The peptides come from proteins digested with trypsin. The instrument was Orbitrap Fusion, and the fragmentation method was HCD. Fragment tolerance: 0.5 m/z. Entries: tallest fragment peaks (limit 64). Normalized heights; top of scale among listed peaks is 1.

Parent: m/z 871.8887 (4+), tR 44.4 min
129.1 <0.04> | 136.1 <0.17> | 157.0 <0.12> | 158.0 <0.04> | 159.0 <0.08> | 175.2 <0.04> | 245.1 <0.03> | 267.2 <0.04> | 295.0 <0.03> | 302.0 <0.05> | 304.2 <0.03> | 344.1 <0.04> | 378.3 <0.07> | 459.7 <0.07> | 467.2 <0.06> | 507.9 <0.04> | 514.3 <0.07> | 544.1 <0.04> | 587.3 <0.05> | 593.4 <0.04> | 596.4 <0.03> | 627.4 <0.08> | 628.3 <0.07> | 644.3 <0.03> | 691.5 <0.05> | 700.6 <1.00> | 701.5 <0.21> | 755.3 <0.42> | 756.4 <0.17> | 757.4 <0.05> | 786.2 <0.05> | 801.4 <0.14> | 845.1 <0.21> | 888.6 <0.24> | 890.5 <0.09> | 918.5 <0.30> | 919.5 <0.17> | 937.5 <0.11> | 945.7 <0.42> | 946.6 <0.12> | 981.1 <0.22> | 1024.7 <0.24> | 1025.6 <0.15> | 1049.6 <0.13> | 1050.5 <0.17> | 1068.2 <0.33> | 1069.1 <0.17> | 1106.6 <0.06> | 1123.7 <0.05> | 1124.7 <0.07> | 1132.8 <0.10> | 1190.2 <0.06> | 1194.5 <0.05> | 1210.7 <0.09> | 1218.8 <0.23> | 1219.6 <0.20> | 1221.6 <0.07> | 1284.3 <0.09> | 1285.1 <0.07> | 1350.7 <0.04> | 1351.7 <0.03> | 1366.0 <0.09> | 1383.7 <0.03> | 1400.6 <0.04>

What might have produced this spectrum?
RVEELQYMGDESSANSSSDPESNPTSPMAGRR
Conf.: 99%

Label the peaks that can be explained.
175.2 -> y1, 344.1 -> y6++, 700.6 -> y13++, 801.4 -> y15++, 845.1 -> y16++, 888.6 -> y17++, 945.7 -> y18++, 981.1 -> y19++, 1024.7 -> y20++, 1068.2 -> y21++, 1132.8 -> y22++, 1190.2 -> y23++, 1218.8 -> y24++, 1284.3 -> y25++, 1366.0 -> y26++, 514.3 -> b4, 627.4 -> b5, 755.3 -> b6, 378.3 -> b6++, 918.5 -> b7, 1049.6 -> b8, 1106.6 -> b9, 1221.6 -> b10, 1350.7 -> b11, 1123.7 -> y22-H2O++, 129.1 -> a1, 136.1 -> imm(Y), 756.4 -> b6 M+1, 919.5 -> b7 M+1, 1351.7 -> b11 M+1

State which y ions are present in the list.
y1, y6, y13, y15, y16, y17, y18, y19, y20, y21, y22, y23, y24, y25 and y26.

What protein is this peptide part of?
La-related protein 6 (Larp6, Q8BN59), residues 323 to 354; number of other genes with the same peptide: 1.